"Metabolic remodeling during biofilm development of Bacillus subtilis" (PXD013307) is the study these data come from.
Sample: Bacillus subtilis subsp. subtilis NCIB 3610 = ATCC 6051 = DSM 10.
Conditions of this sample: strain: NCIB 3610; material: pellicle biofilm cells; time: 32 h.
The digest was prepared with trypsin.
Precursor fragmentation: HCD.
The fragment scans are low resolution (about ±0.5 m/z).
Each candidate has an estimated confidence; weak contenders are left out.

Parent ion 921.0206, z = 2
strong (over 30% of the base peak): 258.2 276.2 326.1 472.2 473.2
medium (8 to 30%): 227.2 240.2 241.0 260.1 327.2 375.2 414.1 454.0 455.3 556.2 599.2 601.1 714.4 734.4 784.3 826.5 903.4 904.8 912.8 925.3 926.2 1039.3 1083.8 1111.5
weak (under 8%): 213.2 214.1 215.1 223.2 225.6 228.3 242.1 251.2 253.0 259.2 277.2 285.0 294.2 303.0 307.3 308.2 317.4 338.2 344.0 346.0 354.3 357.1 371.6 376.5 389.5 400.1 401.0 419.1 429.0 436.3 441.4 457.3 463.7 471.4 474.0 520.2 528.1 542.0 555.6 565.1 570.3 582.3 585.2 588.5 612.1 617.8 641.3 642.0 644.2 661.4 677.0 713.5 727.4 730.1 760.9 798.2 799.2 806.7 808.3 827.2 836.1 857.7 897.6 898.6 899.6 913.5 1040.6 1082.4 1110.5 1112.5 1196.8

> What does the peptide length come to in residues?
Residues: 16.

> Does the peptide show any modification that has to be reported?
No modifications to list.

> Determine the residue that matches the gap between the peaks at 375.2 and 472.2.
Gap 97.0: proline (P), residue mass 97.1.

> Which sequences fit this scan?
1. TRLVENIVNAMKPVEK 0.99

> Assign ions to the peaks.
- 276.2: y2
- 375.2: y3
- 472.2: y4
- 258.2: b2
- 599.2: b5
- 826.5: b7
- 714.4: y6-NH3
- 240.2: b2-H2O
- 241.0: b2-NH3
- 354.3: b3-NH3
- 897.6: a8
- 912.8: prec-NH3++

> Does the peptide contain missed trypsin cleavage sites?
1 found, after R2.

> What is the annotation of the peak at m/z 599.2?
m/z 599.2, ion b5, the first 5 residues (TRLVE), charge 1+.